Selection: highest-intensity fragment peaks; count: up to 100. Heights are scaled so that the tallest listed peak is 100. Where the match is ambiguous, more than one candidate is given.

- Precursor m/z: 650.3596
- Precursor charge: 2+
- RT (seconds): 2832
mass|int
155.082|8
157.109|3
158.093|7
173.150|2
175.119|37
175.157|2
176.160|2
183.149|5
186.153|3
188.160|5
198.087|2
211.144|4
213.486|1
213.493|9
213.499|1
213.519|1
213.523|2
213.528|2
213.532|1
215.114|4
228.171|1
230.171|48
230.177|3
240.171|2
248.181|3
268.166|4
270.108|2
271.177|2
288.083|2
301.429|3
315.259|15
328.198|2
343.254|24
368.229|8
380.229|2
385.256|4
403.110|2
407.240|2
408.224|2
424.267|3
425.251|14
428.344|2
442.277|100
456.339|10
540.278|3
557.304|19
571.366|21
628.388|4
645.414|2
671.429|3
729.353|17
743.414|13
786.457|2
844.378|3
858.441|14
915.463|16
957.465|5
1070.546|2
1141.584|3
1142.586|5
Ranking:
- [+229.1629]-LLDGDDGPLR, firm
Modifications: a TMT 6/10/11-plex tag on the N-terminus; Formula: C53[13C]4H95N14[15N]O19; Calculated monoisotopic mass: 1298.7033 Da; Precursor error: +1.0 ppm; Intensity explained: 85%; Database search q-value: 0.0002; Stretches of unproven order: P8-L9
Marked peaks: GP internal at 155.08, y(1)-18 at 157.11, y(1)-17 at 158.09, y(1) at 175.12, PL-28 internal at 183.15, PL internal at 211.14, tag ion at 230.17, GPL internal at 268.17, DGP internal at 270.11, y(2)-17 at 271.18, DGD internal at 288.08, a(1) at 315.26, b(1) at 343.25, y(3)-17 at 368.23, y(3) at 385.26, DGDD internal at 403.11, y(4)-18 at 424.27, y(4)-17 at 425.25, a(2) at 428.34, y(4) at 442.28, b(2) at 456.34, y(5)-17 at 540.28, y(5) at 557.30, b(3) at 571.37, b(4) at 628.39, y(7) at 729.35, b(5) at 743.41, y(8) at 844.38, b(6) at 858.44, b(7) at 915.46, y(9) at 957.47

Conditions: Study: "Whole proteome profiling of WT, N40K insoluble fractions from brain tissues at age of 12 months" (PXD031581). The biological source of the sample is Mus musculus. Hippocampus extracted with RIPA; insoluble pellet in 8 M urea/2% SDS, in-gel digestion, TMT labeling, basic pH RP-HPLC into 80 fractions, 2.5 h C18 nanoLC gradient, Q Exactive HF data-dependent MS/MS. Experimental condition: run type: fraction series; material: hippocampus; time: 12 months of age; extract: RIPA-insoluble fraction (8 M urea, 2% SDS); tmt mix: wild type and N40K transgenic; fraction: 36. The digestion used trypsin. Fragmentation: HCD; instrument: Q Exactive HF.